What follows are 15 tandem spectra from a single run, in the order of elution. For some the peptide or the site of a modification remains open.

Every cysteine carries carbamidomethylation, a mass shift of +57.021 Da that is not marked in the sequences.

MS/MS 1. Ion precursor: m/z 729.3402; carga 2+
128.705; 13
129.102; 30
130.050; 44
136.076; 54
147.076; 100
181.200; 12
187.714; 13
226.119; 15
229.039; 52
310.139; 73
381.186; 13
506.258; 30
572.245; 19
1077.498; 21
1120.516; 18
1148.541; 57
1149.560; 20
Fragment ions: y1 147.08; y2 310.14; b4 506.26; b9 1077.50; b10 1148.54; y1-NH3 130.05; internal-PQ 226.12; internal-PQM[+15.9949]QA 572.25; immonium Y 136.08
Leading candidate: KEFTPQM[+15.9949]QAAYQ, probability 90%
PTMs: oxidation on M7
Explained intensity: 71%

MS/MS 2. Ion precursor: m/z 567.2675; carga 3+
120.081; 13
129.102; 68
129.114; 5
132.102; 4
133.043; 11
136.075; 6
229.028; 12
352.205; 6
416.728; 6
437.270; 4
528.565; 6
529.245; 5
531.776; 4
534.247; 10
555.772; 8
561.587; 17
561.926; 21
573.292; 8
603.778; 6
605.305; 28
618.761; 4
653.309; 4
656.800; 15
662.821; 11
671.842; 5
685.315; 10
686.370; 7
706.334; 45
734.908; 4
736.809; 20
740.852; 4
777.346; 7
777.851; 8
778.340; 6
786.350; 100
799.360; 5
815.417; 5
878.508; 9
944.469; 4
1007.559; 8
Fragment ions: y5(2+) 352.21; y6(2+) 416.73; y8(2+) 531.78; y9(2+) 605.31; y10(2+) 662.82; y11(2+) 706.33; y12(2+) 786.35; y4-NH3 573.29; y5-NH3 686.37; y6-NH3 815.42; y7-NH3 944.47; y12-H2O(2+) 777.35; prec-NH3(3+) 561.59; immonium F 120.08; immonium R 129.11; immonium C(cam) 133.04; prec-NH3(3+) iso1 561.93; y12-H2O(2+) iso1 777.85
Leading candidate: KCSDFTEEICRRV, probability 99%
PTMs: only the fixed ones
Explained intensity: 58%

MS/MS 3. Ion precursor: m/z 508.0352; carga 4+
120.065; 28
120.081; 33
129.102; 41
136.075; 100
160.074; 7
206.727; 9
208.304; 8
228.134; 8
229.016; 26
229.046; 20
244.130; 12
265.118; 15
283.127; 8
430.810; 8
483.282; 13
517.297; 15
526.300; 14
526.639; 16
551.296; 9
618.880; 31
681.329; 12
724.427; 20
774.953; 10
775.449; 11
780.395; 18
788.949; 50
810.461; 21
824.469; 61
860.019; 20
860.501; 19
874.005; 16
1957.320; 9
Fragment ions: y1 120.07; y2 283.13; b10(2+) 618.88; b12(2+) 724.43; b12(3+) 483.28; b13(2+) 788.95; b13(3+) 526.30; b14(2+) 824.47; b15(2+) 874.01; y2-H2O 265.12; internal-VQ 228.13; immonium Y 136.08; b13(3+) iso1 526.64
Leading candidate: KRNELVIRVQPNEAVYT, probability 90%
PTMs: none
Explained intensity: 56%

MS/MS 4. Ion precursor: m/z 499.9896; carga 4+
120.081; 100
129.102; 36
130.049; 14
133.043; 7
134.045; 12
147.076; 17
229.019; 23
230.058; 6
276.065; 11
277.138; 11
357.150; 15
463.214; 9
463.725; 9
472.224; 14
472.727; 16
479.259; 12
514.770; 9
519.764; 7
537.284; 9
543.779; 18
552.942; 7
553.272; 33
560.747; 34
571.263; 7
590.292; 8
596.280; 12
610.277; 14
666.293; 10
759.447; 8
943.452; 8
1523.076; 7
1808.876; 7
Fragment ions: y3 357.15; y5 553.27; y5(2+) 277.14; y10(2+) 571.26; b8 943.45; b8(2+) 472.22; b11(2+) 666.29; b8-H2O(2+) 463.21; b9-H2O(2+) 519.76; immonium C(cam) 133.04; b8(2+) iso1 472.73
Leading candidate: KGYPHLCSICDLPVHSN, probability 90%
PTMs: only the fixed ones
Explained intensity: 27%

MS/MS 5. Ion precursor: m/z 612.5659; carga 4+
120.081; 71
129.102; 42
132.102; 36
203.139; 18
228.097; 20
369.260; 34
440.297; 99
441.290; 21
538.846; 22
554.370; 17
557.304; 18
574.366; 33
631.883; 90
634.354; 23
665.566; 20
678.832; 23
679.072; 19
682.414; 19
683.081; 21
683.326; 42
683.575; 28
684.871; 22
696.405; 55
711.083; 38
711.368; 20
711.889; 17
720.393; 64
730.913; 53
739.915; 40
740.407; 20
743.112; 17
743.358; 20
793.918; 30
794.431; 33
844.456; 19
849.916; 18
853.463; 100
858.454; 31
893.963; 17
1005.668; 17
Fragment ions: y1 132.10; y2 203.14; b13(2+) 634.35; b14(2+) 684.87; b15(2+) 720.39; b16(2+) 793.92; b17(2+) 858.45; b18(2+) 893.96; b3-H2O(2+) 120.08; b15-NH3(2+) 711.89
Leading candidate: KGADKTVKGPDGLTAFEATDNQAI, probability 90%
PTMs: none
Explained intensity: 24%

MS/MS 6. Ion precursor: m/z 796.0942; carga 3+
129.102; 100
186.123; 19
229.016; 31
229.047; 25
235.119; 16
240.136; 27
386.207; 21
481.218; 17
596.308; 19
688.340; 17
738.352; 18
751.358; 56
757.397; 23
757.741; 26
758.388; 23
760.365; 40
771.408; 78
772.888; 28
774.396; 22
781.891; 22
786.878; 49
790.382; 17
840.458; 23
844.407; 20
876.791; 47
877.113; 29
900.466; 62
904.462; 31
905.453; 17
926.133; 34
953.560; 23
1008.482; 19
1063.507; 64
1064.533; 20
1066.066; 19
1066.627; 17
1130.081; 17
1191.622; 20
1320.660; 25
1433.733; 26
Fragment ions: y7 771.41; y8 900.47; y9 1063.51; y10 1191.62; y10(2+) 596.31; y11 1320.66; y12 1433.73; b3 386.21; b7 840.46; b8 953.56; b9 1066.63; b2-NH3 240.14
Leading candidate: KQEQVQVLIEKYEPNNSLAR, probability 90%
PTMs: none
Explained intensity: 34%

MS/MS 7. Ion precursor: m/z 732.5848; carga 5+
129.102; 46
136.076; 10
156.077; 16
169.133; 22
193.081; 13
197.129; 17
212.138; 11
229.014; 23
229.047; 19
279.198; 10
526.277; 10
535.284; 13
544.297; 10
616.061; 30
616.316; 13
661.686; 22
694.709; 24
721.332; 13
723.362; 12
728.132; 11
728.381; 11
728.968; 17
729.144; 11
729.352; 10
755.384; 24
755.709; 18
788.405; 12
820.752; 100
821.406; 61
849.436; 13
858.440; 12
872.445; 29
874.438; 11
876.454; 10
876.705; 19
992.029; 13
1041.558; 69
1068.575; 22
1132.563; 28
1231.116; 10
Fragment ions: y7 721.33; y8 849.44; y22(2+) 1132.56; y22(3+) 755.38; y23(3+) 788.41; y24(3+) 820.75; y25(3+) 858.44; b8 872.45; y1-H2O 129.10; b10-H2O 1068.58; b10-NH3(2+) 535.28; prec-H2O(5+) 728.97
Leading candidate: KLATQSNEITIPVTFESRAQLGGPEAAKSDETAAK, probability 60% or something else, probability 40%

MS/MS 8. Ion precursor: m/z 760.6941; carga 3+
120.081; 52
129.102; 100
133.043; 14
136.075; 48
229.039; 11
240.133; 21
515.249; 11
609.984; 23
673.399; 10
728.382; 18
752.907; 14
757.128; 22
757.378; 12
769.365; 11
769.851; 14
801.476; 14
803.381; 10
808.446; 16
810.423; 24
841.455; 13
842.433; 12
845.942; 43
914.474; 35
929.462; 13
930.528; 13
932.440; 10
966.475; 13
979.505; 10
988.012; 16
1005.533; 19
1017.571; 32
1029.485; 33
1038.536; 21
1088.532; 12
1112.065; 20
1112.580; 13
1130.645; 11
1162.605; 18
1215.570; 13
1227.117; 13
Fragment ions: y7 803.38; y8 932.44; y9 1029.49; y9(2+) 515.25; b6 728.38; b7 841.46; b9 1088.53; b2-H2O 240.13; immonium C(cam) 133.04; immonium Y 136.08
Leading candidate: KEVLEEISCYPENNDAKEL, probability 90%
PTMs: only the fixed ones
Explained intensity: 23%

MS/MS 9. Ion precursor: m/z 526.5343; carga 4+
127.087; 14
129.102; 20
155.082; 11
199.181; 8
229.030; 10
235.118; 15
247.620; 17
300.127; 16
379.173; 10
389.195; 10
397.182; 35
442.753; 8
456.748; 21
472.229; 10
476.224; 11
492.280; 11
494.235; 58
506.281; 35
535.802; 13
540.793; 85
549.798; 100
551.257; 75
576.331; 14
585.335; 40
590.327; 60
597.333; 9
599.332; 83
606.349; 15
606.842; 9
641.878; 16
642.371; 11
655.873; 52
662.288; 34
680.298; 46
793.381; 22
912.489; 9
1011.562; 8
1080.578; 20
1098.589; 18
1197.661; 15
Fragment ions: y3 300.13; y4 397.18; y5 494.24; y5(2+) 247.62; y6 551.26; y7 680.30; y8 793.38; b8 912.49; b8(2+) 456.75; b9 1011.56; b9(2+) 506.28; b10 1098.59; b10(2+) 549.80; b11 1197.66; b11(2+) 599.33; b12(2+) 655.87; y4-H2O 379.17; y5-H2O 476.22; y7-H2O 662.29; b10-H2O 1080.58; b10-H2O(2+) 540.79; b11-H2O(2+) 590.33; internal-GP-CO 127.09; internal-GP 155.08; internal-PH 235.12; internal-GPPH 389.20
Leading candidate: KNSDRTPLVSVLLEGPPHSG, probability 99%
PTMs: none
Explained intensity: 82%

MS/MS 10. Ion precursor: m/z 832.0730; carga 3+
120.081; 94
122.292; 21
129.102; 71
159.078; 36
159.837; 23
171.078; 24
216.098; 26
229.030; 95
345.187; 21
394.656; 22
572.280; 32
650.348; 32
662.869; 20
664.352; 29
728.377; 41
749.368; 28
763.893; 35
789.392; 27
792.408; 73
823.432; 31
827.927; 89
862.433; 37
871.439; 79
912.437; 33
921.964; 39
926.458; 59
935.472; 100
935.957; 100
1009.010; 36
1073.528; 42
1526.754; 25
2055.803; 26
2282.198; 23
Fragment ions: b10(2+) 572.28; b12(2+) 664.35; b13(2+) 728.38; b14(2+) 763.89; b15(2+) 792.41; b16(2+) 827.93; b17(2+) 871.44; b18(2+) 935.47; b19(2+) 1009.01; b20(2+) 1073.53; b17-H2O(2+) 862.43; b18-H2O(2+) 926.46; internal-AS 159.08; internal-SQ 216.10; immonium F 120.08
Leading candidate: KLSELDDRADALQAGASQFETSAA, probability 90%
PTMs: none
Explained intensity: 55%

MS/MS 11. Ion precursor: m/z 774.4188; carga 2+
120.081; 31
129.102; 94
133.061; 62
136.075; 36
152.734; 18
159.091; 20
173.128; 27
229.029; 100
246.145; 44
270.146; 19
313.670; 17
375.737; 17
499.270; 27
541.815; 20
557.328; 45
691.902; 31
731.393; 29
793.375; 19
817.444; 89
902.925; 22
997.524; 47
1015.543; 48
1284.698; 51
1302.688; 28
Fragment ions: y1 133.06; y2 246.15; y7 731.39; b5 557.33; b7 817.44; b9 1015.54; b12 1302.69; b9-H2O 997.52; b9-H2O(2+) 499.27; immonium Y 136.08
Leading candidate: KVDLTPYPTISSIN, probability 90%
PTMs: none
Explained intensity: 48%

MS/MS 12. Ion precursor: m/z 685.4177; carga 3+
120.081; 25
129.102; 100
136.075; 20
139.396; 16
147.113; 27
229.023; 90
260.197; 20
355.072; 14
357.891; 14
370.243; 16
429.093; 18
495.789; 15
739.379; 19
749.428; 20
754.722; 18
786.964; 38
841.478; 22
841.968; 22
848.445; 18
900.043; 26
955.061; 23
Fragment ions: y1 147.11; y2 260.20; b3 370.24; b12(2+) 749.43; b14(2+) 841.48; y1-H2O 129.10; y16-NH3(2+) 955.06; b2-H2O(2+) 120.08; immonium Y 136.08
Leading candidate: KQLLPLERVYQEIAILK, probability 90%
PTMs: none
Explained intensity: 47%

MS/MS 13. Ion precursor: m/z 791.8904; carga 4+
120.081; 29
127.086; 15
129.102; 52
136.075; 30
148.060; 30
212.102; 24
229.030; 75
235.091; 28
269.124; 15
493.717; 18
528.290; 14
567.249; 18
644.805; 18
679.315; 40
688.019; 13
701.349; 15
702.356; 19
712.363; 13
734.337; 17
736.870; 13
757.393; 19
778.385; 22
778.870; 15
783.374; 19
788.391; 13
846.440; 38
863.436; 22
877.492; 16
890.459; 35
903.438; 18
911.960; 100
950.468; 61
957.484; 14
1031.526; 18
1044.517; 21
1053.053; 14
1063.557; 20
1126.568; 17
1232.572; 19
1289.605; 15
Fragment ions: y1 148.06; y2 235.09; b12(2+) 644.81; b13(2+) 701.35; b14(2+) 736.87; b20-NH3(2+) 1031.53; immonium F 120.08; immonium Y 136.08
Leading candidate: KSPEEGAETPVYLALLPPDAEGPHGQFVSE, probability 60% or something else, probability 40%

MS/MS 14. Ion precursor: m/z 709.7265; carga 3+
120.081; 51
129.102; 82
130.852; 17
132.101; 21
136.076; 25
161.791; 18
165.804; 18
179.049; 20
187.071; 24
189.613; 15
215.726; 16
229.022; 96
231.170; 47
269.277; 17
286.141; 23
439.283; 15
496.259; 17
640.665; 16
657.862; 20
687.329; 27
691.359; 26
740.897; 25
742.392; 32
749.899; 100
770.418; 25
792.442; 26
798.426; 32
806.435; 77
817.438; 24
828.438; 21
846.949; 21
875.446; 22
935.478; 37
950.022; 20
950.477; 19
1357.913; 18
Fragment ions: y1 132.10; y2 231.17; b6 687.33; b14(2+) 749.90; b15(2+) 806.44; internal-VGE 286.14
Leading candidate: KSENDLKALQSVGQIVGEVL, probability 90%
PTMs: none
Explained intensity: 27%

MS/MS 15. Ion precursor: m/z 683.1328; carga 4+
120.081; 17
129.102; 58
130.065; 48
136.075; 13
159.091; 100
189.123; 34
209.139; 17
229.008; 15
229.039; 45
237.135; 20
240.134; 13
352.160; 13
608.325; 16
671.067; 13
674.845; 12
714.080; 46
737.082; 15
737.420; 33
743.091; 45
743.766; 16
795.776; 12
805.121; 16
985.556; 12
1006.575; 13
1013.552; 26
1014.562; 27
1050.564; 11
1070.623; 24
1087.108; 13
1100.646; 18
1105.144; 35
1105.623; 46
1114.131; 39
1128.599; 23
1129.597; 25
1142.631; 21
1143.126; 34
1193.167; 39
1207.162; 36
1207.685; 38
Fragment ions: y2 189.12; b17(3+) 671.07; b18(2+) 1070.62; b18(3+) 714.08; b19(2+) 1114.13; b19(3+) 743.09; b20(2+) 1207.16; b20(3+) 805.12; y17-H2O(2+) 1050.56; b2-H2O 240.13; b19-NH3(2+) 1105.62; immonium F 120.08; immonium W 159.09
Leading candidate: KELALGQDRILIRFFPLESWQIG, probability 60% or something else, probability 40%

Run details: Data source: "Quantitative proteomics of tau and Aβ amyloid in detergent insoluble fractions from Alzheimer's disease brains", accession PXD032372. In terms of species, the sample is from Homo sapiens. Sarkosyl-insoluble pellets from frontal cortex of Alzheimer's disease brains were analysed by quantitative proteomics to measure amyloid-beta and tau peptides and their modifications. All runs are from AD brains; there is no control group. Recorded for this sample: material: frontal cortex; clinical group: Alzheimer's disease. Digest: Lys-N. The measurements used Orbitrap Eclipse as the mass spectrometer and HCD for fragmentation.